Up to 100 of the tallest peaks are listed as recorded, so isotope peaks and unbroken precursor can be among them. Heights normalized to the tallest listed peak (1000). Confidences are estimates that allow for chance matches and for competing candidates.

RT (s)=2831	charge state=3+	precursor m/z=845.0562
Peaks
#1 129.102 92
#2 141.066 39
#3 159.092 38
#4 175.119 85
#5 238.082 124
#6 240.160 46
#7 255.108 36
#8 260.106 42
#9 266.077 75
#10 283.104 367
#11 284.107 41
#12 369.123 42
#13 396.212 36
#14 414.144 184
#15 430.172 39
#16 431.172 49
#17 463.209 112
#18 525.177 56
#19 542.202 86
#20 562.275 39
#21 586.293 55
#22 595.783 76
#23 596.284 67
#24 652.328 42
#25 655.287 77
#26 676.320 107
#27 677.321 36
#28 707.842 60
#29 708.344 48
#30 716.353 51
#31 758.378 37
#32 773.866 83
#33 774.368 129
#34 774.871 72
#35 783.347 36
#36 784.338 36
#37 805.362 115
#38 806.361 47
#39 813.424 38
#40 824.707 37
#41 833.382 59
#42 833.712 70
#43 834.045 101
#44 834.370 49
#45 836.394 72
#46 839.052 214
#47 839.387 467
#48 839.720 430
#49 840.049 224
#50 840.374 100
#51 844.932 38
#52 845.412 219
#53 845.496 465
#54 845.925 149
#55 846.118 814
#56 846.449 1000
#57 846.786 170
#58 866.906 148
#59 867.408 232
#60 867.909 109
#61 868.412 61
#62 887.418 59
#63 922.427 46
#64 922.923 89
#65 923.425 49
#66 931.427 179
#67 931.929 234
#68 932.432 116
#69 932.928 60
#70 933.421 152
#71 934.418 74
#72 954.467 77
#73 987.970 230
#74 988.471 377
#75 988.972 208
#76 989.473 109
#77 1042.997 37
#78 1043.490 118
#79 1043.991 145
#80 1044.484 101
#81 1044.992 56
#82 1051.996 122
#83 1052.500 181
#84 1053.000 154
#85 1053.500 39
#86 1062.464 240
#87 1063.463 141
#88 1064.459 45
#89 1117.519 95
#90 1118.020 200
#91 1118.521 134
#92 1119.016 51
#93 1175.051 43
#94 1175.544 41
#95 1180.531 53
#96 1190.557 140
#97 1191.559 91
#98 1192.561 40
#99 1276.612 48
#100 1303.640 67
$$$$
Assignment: no confident match
Neutral mass: 2532.147 Da

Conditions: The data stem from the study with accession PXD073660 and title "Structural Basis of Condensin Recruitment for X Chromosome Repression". Sample from Caenorhabditis elegans. Recombinant proteins cross-linked with 0.5 mM BS3, cross-linked bands excised from SDS-PAGE, in-gel trypsin digest; Vanquish Neo with 50 cm µPAC Neo column, 60 min gradient; Orbitrap Ascend DDA, stepped HCD. Sample details: treatment: BS3 cross-linking; dose: 0.5 mM BS3; extract: in-gel trypsin digest of cross-linked bands. Peptides were produced with trypsin as the protease. Data acquired on Orbitrap Ascend.